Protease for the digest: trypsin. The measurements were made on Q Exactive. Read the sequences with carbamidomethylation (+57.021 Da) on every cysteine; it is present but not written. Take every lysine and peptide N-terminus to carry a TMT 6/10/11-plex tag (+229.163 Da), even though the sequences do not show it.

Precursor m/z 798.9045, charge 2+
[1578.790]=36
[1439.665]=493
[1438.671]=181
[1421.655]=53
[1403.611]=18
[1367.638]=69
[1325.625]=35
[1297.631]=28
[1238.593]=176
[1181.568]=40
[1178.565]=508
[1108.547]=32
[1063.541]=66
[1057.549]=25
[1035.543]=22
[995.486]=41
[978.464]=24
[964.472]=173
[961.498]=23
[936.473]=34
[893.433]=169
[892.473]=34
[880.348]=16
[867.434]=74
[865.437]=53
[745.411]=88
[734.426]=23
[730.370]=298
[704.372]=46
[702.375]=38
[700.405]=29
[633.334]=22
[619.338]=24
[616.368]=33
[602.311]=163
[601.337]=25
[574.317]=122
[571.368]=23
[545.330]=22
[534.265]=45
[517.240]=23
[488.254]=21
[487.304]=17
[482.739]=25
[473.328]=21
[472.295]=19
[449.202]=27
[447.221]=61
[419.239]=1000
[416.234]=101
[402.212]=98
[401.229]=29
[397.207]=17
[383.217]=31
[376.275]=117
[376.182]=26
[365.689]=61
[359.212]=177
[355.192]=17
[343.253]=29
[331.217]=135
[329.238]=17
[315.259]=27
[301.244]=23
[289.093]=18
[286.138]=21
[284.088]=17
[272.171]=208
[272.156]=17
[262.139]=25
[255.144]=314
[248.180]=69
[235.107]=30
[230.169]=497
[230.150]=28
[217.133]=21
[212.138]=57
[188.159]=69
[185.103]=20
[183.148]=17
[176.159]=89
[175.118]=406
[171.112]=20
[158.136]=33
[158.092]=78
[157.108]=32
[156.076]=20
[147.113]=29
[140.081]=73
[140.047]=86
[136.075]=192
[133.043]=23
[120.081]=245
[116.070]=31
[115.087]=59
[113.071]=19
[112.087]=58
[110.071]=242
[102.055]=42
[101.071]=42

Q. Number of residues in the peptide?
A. Length: 11 residues.

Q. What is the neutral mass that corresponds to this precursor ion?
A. 1595.794 Da, from (m/z − 1.00728) × 2.

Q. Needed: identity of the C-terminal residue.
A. Arginine, symbol R.

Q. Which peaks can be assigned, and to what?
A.
* 175.118 = y1
* 272.171 = y2
* 419.239 = y3
* 534.265 = y4
* 633.334 = y5
* 704.372 = y6
* 867.434 = y7
* 995.486 = y8
* 1181.568 = y9
* 1238.593 = y10
* 359.212 = b1
* 416.234 = b2
* 602.311 = b3
* 730.370 = b4
* 893.433 = b5
* 964.472 = b6
* 1063.541 = b7
* 1178.565 = b8
* 1325.625 = b9
* 157.108 = y1-H2O
* 158.092 = y1-NH3
* 255.144 = y2-NH3
* 401.229 = y3-H2O
* 402.212 = y3-NH3
* 517.240 = y4-NH3
* 978.464 = y8-NH3
* 331.217 = a1
* 574.317 = a3
* 702.375 = a4
* 865.437 = a5
* 936.473 = a6
* 1035.543 = a7
* 1297.631 = a9
* 171.112 = AV internal
* 235.107 = YA internal
* 286.138 = AVD internal
* 449.202 = YAVD internal
* 101.071 = imm. Q
* 102.055 = imm. E
* 112.087 = imm. R-NH3
* 120.081 = imm. F
* 136.075 = imm. Y
* 230.169 = tag ion

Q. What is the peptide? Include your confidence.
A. EGWQYAVDFPR 99%

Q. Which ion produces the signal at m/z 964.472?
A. mz=964.472; ion=b6; description=the first 6 residues (EGWQYA), charge 1+

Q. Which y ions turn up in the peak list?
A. y1, y2, y3, y4, y5, y6, y7, y8, y9 and y10.